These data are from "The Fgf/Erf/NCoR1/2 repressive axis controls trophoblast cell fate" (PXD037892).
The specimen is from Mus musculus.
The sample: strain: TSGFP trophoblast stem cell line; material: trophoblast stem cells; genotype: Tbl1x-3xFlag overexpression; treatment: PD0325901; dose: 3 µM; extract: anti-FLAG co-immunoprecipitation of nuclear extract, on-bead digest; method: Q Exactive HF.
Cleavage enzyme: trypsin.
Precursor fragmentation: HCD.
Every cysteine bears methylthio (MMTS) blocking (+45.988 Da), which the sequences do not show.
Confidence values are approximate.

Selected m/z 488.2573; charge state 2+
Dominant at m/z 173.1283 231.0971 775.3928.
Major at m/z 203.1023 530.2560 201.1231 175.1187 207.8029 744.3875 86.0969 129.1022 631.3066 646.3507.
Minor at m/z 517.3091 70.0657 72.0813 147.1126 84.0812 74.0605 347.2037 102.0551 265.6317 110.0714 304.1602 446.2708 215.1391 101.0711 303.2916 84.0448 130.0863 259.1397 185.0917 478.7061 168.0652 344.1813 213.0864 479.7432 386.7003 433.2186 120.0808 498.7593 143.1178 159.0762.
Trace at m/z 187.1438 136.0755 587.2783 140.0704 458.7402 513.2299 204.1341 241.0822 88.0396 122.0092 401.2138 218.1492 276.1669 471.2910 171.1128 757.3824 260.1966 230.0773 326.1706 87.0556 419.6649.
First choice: TVEEAVATR
Match confidence: 99%
Molecular formula: C40H70N12O16; Bond coverage: 7 of 8; Species: Mus musculus; Neutral mass: 974.500 Da
Labelled peaks:
72.0813 V immonium
74.0605 a1
84.0448 E-H2O immonium
102.0551 E immonium
143.1178 internal-AV-CO
171.1128 internal-AV
173.1283 a2
175.1187 y1
201.1231 b2
259.1397 y2-NH3
276.1669 y2
347.2037 y3
446.2708 y4
479.7432 parent-NH3++
517.3091 y5
646.3507 y6
757.3824 y7-H2O
775.3928 y7